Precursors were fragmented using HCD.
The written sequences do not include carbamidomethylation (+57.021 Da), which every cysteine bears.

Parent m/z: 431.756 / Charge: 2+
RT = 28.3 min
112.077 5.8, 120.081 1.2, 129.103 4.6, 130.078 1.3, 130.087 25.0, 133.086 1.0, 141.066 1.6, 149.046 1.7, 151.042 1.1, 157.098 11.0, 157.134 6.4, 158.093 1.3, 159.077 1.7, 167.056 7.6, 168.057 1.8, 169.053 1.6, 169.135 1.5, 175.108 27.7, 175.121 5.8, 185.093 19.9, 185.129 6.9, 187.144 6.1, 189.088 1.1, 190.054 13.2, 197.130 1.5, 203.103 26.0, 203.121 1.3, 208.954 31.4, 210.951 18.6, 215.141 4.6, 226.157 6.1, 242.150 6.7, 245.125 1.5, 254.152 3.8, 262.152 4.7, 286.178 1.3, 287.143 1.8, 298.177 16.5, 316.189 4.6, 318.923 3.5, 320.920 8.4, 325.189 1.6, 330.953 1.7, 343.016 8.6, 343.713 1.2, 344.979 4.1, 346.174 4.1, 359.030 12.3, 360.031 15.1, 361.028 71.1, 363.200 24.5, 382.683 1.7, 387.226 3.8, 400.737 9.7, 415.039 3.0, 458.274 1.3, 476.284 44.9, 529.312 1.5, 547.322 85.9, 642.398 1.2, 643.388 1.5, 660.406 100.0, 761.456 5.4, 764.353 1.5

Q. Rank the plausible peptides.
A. TTLAITSR (prob. 99%)

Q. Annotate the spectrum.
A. 157.134 = internal LA-CO, 158.093 = y1-NH3, 175.108 = a2, 175.121 = y1, 185.093 = b2-H2O, 185.129 = internal LA, 187.144 = internal TL-CO, 189.088 = internal TS, 197.130 = internal TL-H2O, 203.103 = b2, 215.141 = internal TL, 245.125 = y2-NH3, 262.152 = y2, 286.178 = internal TLA, 298.177 = b3-H2O, 316.189 = b3, 346.174 = y3-NH3, 363.200 = y3, 387.226 = b4, 458.274 = y4-H2O, 476.284 = y4, 529.312 = y5-H2O, 547.322 = y5, 642.398 = y6-H2O, 660.406 = y6, 761.456 = y7

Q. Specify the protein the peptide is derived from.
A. Mitochondrial import inner membrane translocase subunit Tim8 B (TIMM8B, Q9Y5J9), residues 66 to 73.